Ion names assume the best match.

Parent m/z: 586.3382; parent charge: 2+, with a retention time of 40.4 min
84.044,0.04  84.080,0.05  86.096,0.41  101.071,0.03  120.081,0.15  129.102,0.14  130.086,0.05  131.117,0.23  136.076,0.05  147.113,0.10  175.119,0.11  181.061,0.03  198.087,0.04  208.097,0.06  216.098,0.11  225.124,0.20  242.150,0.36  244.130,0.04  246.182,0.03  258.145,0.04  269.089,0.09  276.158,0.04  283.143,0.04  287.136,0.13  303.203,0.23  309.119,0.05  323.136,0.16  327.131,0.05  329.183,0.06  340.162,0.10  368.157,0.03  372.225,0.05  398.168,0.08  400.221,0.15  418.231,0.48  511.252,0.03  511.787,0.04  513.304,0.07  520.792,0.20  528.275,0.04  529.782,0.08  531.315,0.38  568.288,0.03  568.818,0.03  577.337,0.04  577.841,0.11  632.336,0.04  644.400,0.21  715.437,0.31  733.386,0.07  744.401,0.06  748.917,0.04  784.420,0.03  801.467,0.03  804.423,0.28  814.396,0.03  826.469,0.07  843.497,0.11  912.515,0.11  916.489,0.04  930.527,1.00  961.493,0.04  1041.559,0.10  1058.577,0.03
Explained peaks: 147.11 is y1 +K | 246.18 is y2 +V | 303.20 is y3 +G | 418.23 is y4 +N(deam) | 531.32 is y5 +L | 644.40 is y6 +I | 715.44 is y7 +A | 843.50 is y8 +Q | 930.53 is y9 +S | 1058.58 is y10 +Q | 242.15 is b2 +IQ | 329.18 is b3 +S | 528.28 is b5 +QA | 129.10 is y1-H2O | 130.09 is y1-NH3 | 400.22 is y4-H2O | 826.47 is y8-NH3 | 912.52 is y9-H2O | 1041.56 is y10-NH3 | 520.79 is y10-H2O++ | 225.12 is b2-NH3 | 511.25 is b5-NH3 | 577.34 is precursor-H2O++ | 198.09 is int. QS-H2O | 216.10 is int. QS | 287.14 is int. SQA | 84.04 is Q-NH3 immonium | 84.08 is K-NH3 immonium | 86.10 is L/I immonium | 101.07 is Q immonium
Sequence: IQSQAILN(deam)GVK (prob. 99%)
Elemental formula: C51H90N14O17
Error: +0.9 ppm
Cleavages seen: 10 of 10
Source protein: Uncharacterized protein (KIW84_055675, A0A9D4X133)
Residues: 53-63
Order taken from the database: none

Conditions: The origin of the sample is Lathyrus oleraceus. The protease here was trypsin. MS instrument: Orbitrap Eclipse.